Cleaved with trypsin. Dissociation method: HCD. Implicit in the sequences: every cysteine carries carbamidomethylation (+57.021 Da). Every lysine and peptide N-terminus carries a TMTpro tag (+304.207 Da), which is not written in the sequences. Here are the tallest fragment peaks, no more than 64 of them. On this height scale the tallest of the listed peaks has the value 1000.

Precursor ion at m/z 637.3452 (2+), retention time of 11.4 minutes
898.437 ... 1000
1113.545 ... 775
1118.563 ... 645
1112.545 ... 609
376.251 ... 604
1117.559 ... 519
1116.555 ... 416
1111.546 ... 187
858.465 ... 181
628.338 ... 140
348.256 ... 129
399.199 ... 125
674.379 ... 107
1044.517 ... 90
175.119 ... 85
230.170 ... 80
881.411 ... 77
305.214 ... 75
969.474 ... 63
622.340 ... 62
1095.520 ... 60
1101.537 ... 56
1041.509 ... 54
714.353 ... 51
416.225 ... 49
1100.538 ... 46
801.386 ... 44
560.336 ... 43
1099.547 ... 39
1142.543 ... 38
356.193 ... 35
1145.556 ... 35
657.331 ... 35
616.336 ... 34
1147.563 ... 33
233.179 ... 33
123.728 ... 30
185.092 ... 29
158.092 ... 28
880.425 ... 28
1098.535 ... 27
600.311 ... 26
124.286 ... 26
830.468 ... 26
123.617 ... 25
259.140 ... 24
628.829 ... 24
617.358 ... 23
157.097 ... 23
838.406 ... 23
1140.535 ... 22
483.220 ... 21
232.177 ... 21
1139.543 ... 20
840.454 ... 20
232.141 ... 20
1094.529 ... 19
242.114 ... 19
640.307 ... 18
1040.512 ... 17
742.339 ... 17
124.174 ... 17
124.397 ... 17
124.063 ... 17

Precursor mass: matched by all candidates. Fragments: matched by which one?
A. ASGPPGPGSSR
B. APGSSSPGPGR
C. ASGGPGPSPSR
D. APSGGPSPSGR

Option D, APSGGPSPSGR.

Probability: 0.99
Peak annotations:
y1-NH3 158.092
y1 175.119
y2 232.141
int PSG 242.114
cleaved tag 305.214
a1 348.256
b1 376.251
y4-NH3 399.199
y4 416.225
int PSGGPS 483.220
b3 560.336
y6 600.311
b4 617.358
parent-H2O^2 628.338
parent-NH3^2 628.829
y7-NH3 640.307
y7 657.331
b5 674.379
y8 714.353
y9 801.386
a7 830.468
b7-H2O 840.454
b7 858.465
y10-H2O 880.425
y10-NH3 881.411
y10 898.437